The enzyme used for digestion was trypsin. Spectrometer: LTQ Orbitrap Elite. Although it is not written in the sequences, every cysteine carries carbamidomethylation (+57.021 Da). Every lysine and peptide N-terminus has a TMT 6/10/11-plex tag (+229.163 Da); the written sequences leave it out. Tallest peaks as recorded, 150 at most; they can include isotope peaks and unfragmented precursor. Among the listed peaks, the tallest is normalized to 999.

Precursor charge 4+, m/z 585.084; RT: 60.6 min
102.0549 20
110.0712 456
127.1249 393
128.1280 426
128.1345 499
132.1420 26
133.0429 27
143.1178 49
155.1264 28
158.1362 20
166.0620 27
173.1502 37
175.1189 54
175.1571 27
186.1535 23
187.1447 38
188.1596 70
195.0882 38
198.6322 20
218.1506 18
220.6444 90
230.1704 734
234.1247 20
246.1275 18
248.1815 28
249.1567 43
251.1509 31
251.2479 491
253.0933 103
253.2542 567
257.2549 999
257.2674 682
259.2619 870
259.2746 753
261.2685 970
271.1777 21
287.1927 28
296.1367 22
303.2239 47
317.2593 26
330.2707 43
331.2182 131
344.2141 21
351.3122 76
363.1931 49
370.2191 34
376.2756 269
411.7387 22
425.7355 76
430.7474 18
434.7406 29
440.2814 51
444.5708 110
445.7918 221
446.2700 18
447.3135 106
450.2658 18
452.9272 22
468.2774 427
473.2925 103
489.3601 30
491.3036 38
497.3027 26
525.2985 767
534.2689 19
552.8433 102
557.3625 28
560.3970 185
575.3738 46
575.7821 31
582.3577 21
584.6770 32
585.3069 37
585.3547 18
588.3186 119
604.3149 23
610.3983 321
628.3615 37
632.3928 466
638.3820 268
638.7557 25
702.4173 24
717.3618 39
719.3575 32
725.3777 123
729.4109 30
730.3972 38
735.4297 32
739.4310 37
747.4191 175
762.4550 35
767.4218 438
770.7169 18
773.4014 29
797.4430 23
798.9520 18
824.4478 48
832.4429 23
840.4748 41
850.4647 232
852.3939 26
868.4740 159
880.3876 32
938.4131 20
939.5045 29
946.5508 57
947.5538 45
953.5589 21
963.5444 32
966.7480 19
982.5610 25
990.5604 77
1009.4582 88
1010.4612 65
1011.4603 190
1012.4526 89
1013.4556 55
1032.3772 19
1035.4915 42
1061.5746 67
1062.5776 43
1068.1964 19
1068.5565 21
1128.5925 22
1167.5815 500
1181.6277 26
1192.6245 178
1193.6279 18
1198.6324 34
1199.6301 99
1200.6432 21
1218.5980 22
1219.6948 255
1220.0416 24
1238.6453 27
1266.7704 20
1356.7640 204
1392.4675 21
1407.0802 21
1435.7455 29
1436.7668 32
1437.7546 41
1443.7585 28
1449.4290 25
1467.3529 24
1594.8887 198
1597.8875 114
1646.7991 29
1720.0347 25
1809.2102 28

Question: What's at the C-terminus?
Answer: Residue: lysine (K).

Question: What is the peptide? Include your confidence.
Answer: THGIETIHDKN(+0.98)GQAK [very high, 99%]

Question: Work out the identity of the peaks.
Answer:
* 376.28 = y(1)
* 447.31 = y(2)
* 575.37 = y(3)
* 632.39 = y(4)
* 747.42 = y(5)
* 552.84 = y(6)++
* 1219.69 = y(7)
* 1356.76 = y(8)
* 452.93 = y(8)+++
* 735.43 = y(9)++
* 850.46 = y(11)++
* 331.22 = b(1)
* 468.28 = b(2)
* 525.30 = b(3)
* 638.38 = b(4)
* 767.42 = b(5)
* 868.47 = b(6)
* 434.74 = b(6)++
* 588.32 = b(12)+++
* 557.36 = y(3)-H2O
* 730.40 = y(5)-NH3
* 450.27 = b(2)-H2O
* 425.74 = b(6)-H2O++
* 963.54 = b(7)-H2O
* 303.22 = a(1)
* 440.28 = a(2)
* 497.30 = a(3)
* 739.43 = a(5)
* 840.47 = a(6)
* 725.38 = HDKN(+0.98) internal
* 102.05 = Imm-E
* 110.07 = Imm-H
* 230.17 = whole tag
* 127.12 = reporter ion
* 128.13 = reporter ion
* 128.13 = reporter ion

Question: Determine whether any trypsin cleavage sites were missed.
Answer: Yes: after K10 (1 in all).